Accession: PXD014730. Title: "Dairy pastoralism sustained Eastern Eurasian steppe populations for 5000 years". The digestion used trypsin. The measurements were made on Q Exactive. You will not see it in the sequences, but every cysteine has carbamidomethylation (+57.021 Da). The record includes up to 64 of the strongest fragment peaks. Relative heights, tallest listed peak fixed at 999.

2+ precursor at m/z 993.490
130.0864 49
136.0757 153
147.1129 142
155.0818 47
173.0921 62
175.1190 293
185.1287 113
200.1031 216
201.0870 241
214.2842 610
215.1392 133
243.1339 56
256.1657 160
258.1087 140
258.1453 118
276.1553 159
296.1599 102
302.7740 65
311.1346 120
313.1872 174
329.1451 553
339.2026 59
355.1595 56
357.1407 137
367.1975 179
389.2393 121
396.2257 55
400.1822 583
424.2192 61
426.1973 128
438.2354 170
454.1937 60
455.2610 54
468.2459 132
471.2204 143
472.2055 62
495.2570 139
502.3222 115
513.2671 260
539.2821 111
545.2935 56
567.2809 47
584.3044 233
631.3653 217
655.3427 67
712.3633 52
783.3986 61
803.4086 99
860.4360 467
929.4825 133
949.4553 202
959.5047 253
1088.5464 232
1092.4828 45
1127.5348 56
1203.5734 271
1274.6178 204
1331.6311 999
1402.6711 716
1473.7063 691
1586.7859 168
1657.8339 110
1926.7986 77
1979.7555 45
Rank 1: AEQALAAGADEVGGDELIEK
Reliability: 99%
Modifications: none | Chemical formula: C83H136N22O34 | Intensity explained: 74% | Backbone bonds with an ion: 17 of 19 | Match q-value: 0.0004 | Measured neutral mass: 1984.965 Da
What each peak is: y13 (1331.6311), y14 (1402.6711), y15 (1473.7063), b4 (400.1822), b3 (329.1451), y8 (860.4360), y11 (1203.5734), b5 (513.2671), y9 (959.5047), b2 (201.0870), b6 (584.3044), y10 (1088.5464), y5 (631.3653), internal QA (200.1031), y12 (1274.6178), y19-17^2+ (949.4553), internal QAL (313.1872), y16 (1586.7859), internal ALA (256.1657), y2 (276.1553), y1 (147.1129), internal EQ (258.1087), b5-18 (495.2570), internal EL-28 (215.1392), y3 (389.2393), b3-18 (311.1346), y2-18 (258.1453), y4 (502.3222), internal AL (185.1287), y17 (1657.8339), y7 (803.4086), b7 (655.3427), a2 (173.0921), b9 (783.3986), internal EL (243.1339), b8 (712.3633), y1-17 (130.0864), b6-17 (567.2809)